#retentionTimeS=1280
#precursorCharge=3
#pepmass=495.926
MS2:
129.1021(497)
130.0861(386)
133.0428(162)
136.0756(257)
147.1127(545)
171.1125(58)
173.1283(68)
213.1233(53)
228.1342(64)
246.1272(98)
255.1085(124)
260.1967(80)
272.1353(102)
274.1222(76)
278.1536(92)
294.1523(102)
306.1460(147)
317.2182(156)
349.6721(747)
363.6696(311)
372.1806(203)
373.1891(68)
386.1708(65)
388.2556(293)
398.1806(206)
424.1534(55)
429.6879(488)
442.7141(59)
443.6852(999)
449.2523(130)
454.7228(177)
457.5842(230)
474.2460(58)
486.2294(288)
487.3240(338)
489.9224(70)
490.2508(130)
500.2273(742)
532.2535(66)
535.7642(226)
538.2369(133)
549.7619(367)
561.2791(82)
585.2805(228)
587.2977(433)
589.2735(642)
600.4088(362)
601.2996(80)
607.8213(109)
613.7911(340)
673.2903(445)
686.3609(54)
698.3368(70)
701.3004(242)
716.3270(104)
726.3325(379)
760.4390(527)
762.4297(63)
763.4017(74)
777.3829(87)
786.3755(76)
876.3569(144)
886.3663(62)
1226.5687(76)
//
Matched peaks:
* 129.1021 = y1-H2O
* 130.0861 = y1-NH3
* 133.0428 = immonium C(cam)
* 136.0756 = immonium Y
* 147.1127 = y1
* 171.1125 = internal VA
* 228.1342 = internal VAG
* 246.1272 = internal C[Carbamidomethyl]L-CO
* 255.1085 = b2-NH3
* 260.1967 = y2
* 272.1353 = b2
* 274.1222 = internal C[Carbamidomethyl]L
* 317.2182 = y3
* 363.6696 = b6++
* 373.1891 = internal C[Carbamidomethyl]LV
* 388.2556 = y4
* 443.6852 = b7++
* 449.2523 = y8++
* 457.5842 = y12+++
* 474.2460 = internal RPYG
* 487.3240 = y5
* 489.9224 = parent-H2O+++
* 490.2508 = parent-NH3+++
* 500.2273 = b8++
* 532.2535 = b4
* 549.7619 = b9++
* 561.2791 = a5
* 585.2805 = b10++
* 589.2735 = b5
* 600.4088 = y6
* 607.8213 = y11++
* 613.7911 = b11++
* 698.3368 = a6
* 726.3325 = b6
* 760.4390 = y7
* 886.3663 = b7
* 1226.5687 = b11
Call: DRPYGHC[Carbamidomethyl]LVAGLK
Probability: 99%
Chemical formula: C65H104N20O18S; Monoisotopic mass: 1484.7558 Da; Matched intensity: 65%; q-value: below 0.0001; Precursor neutral mass: 1484.756 Da; Order not shown by the fragments: P3-Y4
Apparently also in the isolation window: TREGNDLYMEMK, charge 3, m/z 496.23; its peaks: y2 278.1536, y4 538.2369, b6 673.2903, y5 701.3004, b7 786.3755

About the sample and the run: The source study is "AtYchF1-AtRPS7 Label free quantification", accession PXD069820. Biological source: Arabidopsis thaliana. Sample details: material: whole seedlings; time: 11 days old. The proteins underwent trypsin digestion. How were the spectra acquired? On Orbitrap Fusion Lumos, using HCD.